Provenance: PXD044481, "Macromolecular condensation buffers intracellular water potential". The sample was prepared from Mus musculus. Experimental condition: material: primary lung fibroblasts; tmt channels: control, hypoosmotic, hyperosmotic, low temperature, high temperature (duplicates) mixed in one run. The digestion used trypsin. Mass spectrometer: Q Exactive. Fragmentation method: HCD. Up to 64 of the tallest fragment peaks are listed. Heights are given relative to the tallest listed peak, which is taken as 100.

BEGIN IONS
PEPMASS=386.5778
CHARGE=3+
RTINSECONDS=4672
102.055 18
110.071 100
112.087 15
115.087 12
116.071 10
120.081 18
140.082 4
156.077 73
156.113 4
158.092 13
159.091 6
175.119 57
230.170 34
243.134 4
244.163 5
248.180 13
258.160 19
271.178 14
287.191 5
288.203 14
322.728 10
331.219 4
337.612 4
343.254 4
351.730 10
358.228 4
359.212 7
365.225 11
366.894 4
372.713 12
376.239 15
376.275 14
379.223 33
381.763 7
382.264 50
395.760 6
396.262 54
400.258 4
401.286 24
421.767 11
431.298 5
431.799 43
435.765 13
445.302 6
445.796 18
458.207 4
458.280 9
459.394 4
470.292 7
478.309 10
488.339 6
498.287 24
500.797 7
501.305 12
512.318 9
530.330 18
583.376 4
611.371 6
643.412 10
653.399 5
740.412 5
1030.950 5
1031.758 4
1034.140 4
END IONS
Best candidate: [+229.1629]-ERLELLR, probability 80%; or [+229.1629]-ERLELIR, probability 20%
Marked peaks (top candidate): imm. E at 102.06, imm. R-NH3 at 112.09, y1-NH3 at 158.09, y1 at 175.12, tag ion at 230.17, b2 2+ at 258.16, y2-NH3 at 271.18, y2 at 288.20, a1 at 331.22, b1 at 359.21, b4 2+ at 379.22, y6 2+ at 400.26, y3 at 401.29, b5 2+ at 435.77, b2-NH3 at 498.29, y4-H2O at 512.32, y4 at 530.33, b3-NH3 at 611.37, y5 at 643.41, b4-NH3 at 740.41